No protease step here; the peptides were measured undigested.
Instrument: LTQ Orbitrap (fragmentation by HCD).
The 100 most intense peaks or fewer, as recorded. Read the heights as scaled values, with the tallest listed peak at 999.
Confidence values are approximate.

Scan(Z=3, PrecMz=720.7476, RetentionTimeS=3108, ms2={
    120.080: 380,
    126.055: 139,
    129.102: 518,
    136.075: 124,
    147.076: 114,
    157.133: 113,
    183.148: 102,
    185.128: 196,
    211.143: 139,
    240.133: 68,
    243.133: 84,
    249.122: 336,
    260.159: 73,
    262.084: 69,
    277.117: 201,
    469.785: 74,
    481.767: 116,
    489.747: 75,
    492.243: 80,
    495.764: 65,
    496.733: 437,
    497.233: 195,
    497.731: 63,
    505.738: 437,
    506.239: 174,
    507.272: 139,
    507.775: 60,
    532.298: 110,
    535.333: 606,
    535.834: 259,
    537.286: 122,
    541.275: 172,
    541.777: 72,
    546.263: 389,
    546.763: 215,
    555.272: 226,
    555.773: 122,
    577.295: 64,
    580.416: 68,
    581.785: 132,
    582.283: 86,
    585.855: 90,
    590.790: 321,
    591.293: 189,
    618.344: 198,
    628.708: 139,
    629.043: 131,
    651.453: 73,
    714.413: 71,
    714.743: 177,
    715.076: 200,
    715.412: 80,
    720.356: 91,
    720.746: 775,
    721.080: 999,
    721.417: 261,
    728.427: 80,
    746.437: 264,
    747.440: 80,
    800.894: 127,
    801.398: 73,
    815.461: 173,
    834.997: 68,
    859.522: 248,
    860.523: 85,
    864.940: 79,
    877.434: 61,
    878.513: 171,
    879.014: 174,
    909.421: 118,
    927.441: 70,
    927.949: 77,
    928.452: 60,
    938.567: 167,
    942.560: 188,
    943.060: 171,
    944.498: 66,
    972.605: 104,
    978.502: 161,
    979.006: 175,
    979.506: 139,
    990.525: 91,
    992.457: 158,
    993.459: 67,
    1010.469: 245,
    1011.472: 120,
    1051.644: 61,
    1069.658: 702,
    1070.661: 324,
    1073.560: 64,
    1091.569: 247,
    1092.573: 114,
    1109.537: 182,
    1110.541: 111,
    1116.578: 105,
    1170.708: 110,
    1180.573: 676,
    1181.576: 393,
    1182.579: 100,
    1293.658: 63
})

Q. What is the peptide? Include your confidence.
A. FEKSKEQLTPLIKKAGTEL
Est. probability: 99%
Runners-up: -

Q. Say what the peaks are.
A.
p+++ isotope: 721.08
p+++: 720.75
y10+: 1069.66
y10++: 535.33
Imm-F: 120.08
a2+: 249.12
y10+ isotope: 1070.66
y7+: 746.44
p+++ 2nd isotope: 721.42
y10++ isotope: 535.83
y8+: 859.52
b9+: 1091.57
b2+: 277.12
p-H2O+++ isotope: 715.08
y6+: 618.34
y17++: 942.56
p-H2O+++: 714.74
y16++ isotope: 879.01
y16++: 878.51
y17++ isotope: 943.06
y17+++: 628.71
y17+++ isotope: 629.04
b9-H2O++: 537.29
b9+ isotope: 1092.57
y11+: 1170.71
y9+: 972.61
b8+: 990.53
y11++: 585.86
y8+ isotope: 860.52
y2-H2O+: 243.13
b4+: 492.24
p-H2O+++ 2nd isotope: 715.41
y7+ isotope: 747.44
y7-H2O+: 728.43
internal PLIKKA: 651.45
y15++: 835.00
internal PLIKK: 580.42
b8++: 495.76
b9-H2O+: 1073.56
y10-H2O+: 1051.64
b7+: 877.43